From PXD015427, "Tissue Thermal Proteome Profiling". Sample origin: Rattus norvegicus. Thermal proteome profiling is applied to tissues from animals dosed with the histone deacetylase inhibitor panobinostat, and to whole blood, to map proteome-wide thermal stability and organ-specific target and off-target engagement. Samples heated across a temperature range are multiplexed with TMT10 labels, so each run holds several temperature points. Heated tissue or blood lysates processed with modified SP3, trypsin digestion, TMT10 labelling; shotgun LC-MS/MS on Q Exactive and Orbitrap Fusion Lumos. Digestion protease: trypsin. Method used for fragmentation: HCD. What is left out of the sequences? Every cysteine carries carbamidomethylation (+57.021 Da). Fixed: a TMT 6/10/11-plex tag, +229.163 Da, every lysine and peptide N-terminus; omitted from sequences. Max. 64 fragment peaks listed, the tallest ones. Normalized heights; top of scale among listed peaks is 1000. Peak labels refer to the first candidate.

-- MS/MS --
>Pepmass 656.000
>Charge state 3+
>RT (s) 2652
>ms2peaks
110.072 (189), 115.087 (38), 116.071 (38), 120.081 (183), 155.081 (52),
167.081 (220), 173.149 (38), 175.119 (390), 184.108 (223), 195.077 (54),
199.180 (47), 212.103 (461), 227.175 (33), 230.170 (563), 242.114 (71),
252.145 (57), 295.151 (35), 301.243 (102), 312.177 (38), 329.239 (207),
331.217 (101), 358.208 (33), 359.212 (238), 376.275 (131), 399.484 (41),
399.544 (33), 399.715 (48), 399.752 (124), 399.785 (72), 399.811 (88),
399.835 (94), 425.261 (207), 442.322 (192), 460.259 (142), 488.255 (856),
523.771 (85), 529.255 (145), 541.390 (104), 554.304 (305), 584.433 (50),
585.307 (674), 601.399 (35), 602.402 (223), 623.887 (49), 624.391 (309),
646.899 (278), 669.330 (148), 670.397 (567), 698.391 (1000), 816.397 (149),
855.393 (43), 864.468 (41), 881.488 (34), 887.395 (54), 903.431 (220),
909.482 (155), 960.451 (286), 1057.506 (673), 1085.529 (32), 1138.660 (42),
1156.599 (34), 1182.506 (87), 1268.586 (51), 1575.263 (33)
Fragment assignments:
y1 +R: 175.12
y2 +H: 312.18
y3 +L: 425.26
y4 +E: 554.30
y5 +D: 669.33
y6 +F: 816.40
y7 +S: 903.43
y8 +G: 960.45
y9 +P: 1057.51
y9(2+): 529.26
b1 +E: 359.21
b2 +E: 488.26
b3 +P: 585.31
b4 +L: 698.39
b6 +PN: 909.48
y2-17: 295.15
a1: 331.22
a2: 460.26
a4: 670.40
a6: 881.49
internal PG: 155.08
internal PN-28: 184.11
internal PN: 212.10
internal PGS: 242.11
immonium H: 110.07
immonium F: 120.08
tag ion: 230.17
Candidates, best first:
#1 EEPLPNPGSFDELHR: firm, 99%
PTMs: only the fixed ones | Calculated monoisotopic mass: 1964.9795 Da | Intensity explained: 71% | Backbone bonds with an ion: 13 of 14 | Measured neutral mass: 1964.978 Da | Order taken from the database: P5-N6